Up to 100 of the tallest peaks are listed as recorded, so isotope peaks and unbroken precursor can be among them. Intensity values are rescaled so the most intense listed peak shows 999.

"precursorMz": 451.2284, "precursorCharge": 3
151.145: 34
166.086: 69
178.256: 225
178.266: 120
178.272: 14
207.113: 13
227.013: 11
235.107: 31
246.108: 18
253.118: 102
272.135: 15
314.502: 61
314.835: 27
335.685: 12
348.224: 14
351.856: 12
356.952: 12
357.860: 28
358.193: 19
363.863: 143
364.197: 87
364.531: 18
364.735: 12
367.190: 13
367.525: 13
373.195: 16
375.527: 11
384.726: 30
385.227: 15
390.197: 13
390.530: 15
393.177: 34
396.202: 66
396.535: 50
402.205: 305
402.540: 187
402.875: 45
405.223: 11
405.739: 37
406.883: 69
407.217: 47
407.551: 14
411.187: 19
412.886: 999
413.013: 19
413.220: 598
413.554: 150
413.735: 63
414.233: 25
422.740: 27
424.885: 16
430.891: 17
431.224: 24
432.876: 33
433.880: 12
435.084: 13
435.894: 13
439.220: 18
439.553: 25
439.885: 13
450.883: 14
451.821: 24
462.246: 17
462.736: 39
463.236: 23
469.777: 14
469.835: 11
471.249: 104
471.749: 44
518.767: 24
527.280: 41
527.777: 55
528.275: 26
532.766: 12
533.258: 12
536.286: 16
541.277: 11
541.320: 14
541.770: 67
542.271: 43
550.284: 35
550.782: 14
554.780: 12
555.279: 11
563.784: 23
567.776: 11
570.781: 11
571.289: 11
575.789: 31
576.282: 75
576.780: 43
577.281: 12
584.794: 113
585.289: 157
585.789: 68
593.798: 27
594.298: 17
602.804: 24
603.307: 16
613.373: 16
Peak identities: y1 (166.086), y2 (253.118), y4 (411.187), y10^3 (412.886), b4 (541.320), b5^2 (335.685), b6^2 (413.735), b7^2 (471.249), b9^2 (550.284), b10^2 (593.798), y2-18 (235.107), y4-18 (393.177), b6-17^2 (405.223), b7-18^2 (462.246), b7-17^2 (462.736), b9-18^2 (541.277), b9-17^2 (541.770), b10-18^2 (584.794), b10-17^2 (585.289), internal SAS (246.108), y10^3 iso1 (413.220), y10^3 iso2 (413.554), b6^2 iso1 (414.233), b7-17^2 iso1 (463.236), b7^2 iso1 (471.749), b9-17^2 iso1 (542.271), b9^2 iso1 (550.782), b10-17^2 iso1 (585.789), b10^2 iso1 (594.298)
Proposed peptide: DLRRERDSASF
Confidence in the match: high, 99%
Could also be: nothing close
Modified residues: none
Share of listed intensity explained: 53%
Bond coverage: 7 of 10
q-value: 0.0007
Residues whose order the peaks leave open: L2-R4, S8-A9

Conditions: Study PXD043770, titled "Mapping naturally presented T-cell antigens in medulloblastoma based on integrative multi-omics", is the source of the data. Sampled organism(s): Homo sapiens. Conditions of this sample: material: brain tumor tissue; clinical group: medulloblastoma; extract: HLA class I immunoprecipitation (W6/32). Enzyme field: none; sample not digested. MS instrument: Orbitrap Fusion Lumos | fragmentation: CID.